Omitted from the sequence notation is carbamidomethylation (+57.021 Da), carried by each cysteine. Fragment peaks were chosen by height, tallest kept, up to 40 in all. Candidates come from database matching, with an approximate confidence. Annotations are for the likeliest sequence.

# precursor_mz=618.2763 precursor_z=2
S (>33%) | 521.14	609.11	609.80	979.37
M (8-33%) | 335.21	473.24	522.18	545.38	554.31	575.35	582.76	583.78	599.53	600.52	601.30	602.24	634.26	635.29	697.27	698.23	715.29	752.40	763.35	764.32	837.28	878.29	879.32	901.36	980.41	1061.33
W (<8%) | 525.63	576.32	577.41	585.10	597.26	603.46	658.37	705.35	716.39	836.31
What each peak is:
m/z 335.21: y(2)
m/z 473.24: b(5)
m/z 521.14: y(3)
m/z 522.18: y(3) iso1
m/z 545.38: y(8)-H2O^2+
m/z 554.31: y(8)^2+
m/z 582.76: y(9)^2+
m/z 585.10: b(6)-NH3
m/z 602.24: b(6)
m/z 609.11: precursor-H2O^2+
m/z 634.26: y(4)
m/z 635.29: y(4) iso1
m/z 697.27: b(7)-H2O
m/z 715.29: b(7)
m/z 716.39: b(7) iso1
m/z 763.35: y(5)
m/z 764.32: y(5) iso1
m/z 878.29: y(6)
m/z 879.32: y(6) iso1
m/z 901.36: b(8)
m/z 979.37: y(7)
m/z 980.41: y(7) iso1
m/z 1061.33: b(9)
Match: AGQTDELWCR 99%
Modifications: only the fixed ones | Chemical formula: C51H78N16O18S | Error: -1.6 ppm | Intensity explained: 66% | Cleavages seen: 9 of 9 | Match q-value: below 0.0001 | Residues whose order the peaks leave open: none

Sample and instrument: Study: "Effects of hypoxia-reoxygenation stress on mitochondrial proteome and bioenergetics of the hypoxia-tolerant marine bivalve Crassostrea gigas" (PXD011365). Sample: Magallana gigas. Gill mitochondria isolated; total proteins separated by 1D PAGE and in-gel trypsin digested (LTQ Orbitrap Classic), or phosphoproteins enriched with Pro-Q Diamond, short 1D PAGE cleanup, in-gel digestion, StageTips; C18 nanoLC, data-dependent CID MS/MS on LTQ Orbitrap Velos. Sample details: material: gill mitochondria; extract: phosphoprotein-enriched mitochondrial proteins. Proteins were cut into peptides with trypsin. Fragment m/z values are accurate only to about 0.5.